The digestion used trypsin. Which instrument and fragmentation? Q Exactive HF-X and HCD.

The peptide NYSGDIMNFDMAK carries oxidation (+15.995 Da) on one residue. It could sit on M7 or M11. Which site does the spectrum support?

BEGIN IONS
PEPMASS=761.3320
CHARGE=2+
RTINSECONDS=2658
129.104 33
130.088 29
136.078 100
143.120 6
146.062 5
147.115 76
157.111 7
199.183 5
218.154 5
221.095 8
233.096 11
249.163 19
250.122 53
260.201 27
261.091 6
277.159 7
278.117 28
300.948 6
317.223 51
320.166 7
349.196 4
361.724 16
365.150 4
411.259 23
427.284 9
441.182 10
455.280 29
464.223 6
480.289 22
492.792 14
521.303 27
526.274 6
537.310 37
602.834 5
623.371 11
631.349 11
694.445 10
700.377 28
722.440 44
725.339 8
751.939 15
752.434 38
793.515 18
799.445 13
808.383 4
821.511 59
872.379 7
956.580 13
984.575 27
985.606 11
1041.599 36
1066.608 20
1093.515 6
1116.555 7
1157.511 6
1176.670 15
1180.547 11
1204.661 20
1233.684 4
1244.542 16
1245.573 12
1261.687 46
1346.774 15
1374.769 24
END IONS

For y3 at 349.196, y4 at 464.223 and y6 at 725.339, M7 gives a match and placement on M11 gives none. The answer is M7, corresponding to NYSGDIM(ox)NFDMAK.

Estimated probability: 0.99
Identified fragments:
136.078,imm. Y
147.115,y1
250.122,a2
129.104,y1-H2O
130.088,y1-NH3
278.117,b2
1244.542,y11
1180.547,y11-CH4SO
725.339,y6
872.379,y7
1157.511,y10
1093.515,y10-CH4SO
261.091,b2-NH3
464.223,y4
218.154,y2
349.196,y3
365.150,b3
Further peaks fit a co-eluting peptide: RAGAVPAVVYGYGIK/2 at m/z 760.94, with y2 260.201, y3 317.223, b5 455.280, y4 480.289, y5 537.310, b7 623.371, y6 700.377, b8 722.440, y7 799.445, b9 821.511, b10 984.575, b11 1041.599, y10 1066.608, b12 1204.661, b13 1261.687, b14 1374.769